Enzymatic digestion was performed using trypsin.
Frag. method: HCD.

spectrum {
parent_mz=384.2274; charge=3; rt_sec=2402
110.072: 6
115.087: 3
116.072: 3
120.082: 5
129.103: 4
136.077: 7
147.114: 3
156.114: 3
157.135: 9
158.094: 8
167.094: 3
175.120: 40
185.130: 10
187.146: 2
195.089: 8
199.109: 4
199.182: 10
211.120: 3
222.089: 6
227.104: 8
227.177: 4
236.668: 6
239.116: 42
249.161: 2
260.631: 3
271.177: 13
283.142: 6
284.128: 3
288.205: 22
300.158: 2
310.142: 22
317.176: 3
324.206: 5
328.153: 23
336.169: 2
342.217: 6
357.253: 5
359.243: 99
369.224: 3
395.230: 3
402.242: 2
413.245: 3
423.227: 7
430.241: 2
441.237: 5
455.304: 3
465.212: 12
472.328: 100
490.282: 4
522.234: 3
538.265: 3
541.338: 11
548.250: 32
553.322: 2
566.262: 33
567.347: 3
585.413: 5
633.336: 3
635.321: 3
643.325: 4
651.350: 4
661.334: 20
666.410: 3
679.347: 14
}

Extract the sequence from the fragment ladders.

The precursor has m/z 384.2274 and charge 3+, which gives a neutral mass of 1149.660 Da.

Start at 19.018 (water plus a proton) and follow the y series from the C-terminus:
y1 175.120: +156.102 = R
y2 288.205: +113.085 = L/I
y3 359.243: +71.038 = A
y4 472.328: +113.085 = L/I
y5 585.413: +113.085 = L/I
MH+ exceeds the last y ion by 565.25, corresponding to an open gap

With a proton (1.007) as the starting point, the b ladder from the N-terminus reads:
b2 239.116: +238.109 = tentatively H + T, order unknown
b3 336.169: +97.053 = P
b4 465.212: +129.043 = E
b5 566.262: +101.050 = T
b6 679.347: +113.085 = L/I

Partial sequence: [238.109]PETLLALR. Each L may be isoleucine.

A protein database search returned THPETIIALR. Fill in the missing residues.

The gap of 238.109 is TH, calculated 238.107.
Peptide mass: 1149.651 Da (calculated).

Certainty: almost certain
Ions assigned:
m/z 472.328: y4
m/z 359.243: y3
m/z 239.116: b2
m/z 175.120: y1
m/z 566.262: b5
m/z 548.250: b5-H2O
m/z 328.153: internal PET
m/z 288.205: y2
m/z 310.142: internal PET-H2O
m/z 661.334: b6-H2O
m/z 679.347: b6
m/z 271.177: y2-NH3
m/z 465.212: b4
m/z 199.182: internal II-CO
m/z 185.130: internal IA
m/z 157.135: internal IA-CO
m/z 227.104: internal PE
m/z 158.094: y1-NH3
m/z 110.072: Imm-H
m/z 342.217: y3-NH3
m/z 236.668: y4++
m/z 441.237: internal PETI
m/z 585.413: y5
m/z 651.350: a6
m/z 199.109: internal PE-CO
m/z 227.177: internal II
m/z 455.304: y4-NH3
m/z 211.120: a2
m/z 538.265: a5
m/z 336.169: b3